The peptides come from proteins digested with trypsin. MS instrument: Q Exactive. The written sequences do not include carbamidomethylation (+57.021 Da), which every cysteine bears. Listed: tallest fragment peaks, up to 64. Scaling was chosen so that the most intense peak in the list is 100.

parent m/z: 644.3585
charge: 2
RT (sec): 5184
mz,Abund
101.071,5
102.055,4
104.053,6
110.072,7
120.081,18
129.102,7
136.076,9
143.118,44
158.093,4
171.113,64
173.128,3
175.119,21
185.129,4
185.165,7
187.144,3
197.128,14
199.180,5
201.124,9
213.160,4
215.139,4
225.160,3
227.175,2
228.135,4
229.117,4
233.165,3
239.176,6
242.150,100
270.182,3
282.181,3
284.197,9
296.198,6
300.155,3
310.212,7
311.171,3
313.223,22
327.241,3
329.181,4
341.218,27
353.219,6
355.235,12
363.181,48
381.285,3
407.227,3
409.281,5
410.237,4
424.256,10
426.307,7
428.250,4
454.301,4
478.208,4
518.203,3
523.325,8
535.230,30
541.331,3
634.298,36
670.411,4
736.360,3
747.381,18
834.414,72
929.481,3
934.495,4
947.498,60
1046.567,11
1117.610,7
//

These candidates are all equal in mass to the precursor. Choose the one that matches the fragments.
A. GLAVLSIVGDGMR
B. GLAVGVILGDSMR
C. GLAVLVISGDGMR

A - GLAVLSIVGDGMR. The b and y ion matches total 15 for A, 7 for B and 12 for C.

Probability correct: 0.99
Assigned peaks: 104.053: immonium M | 143.118: a2 | 158.093: y1-NH3 | 171.113: b2 | 173.128: int(LS-CO) | 175.119: y1 | 185.129: int(LA) | 185.165: int(VL-CO) | 201.124: int(LS) | 213.160: int(VL) | 242.150: b3 | 270.182: int(IVG) | 284.197: int(LAV) | 313.223: a4 | 341.218: b4 | 363.181: y3 | 426.307: a5 | 454.301: b5 | 478.208: y4 | 518.203: y5-NH3 | 523.325: b6-H2O | 535.230: y5 | 541.331: b6 | 634.298: y6 | 747.381: y7 | 834.414: y8 | 929.481: y9-H2O | 947.498: y9 | 1046.567: y10 | 1117.610: y11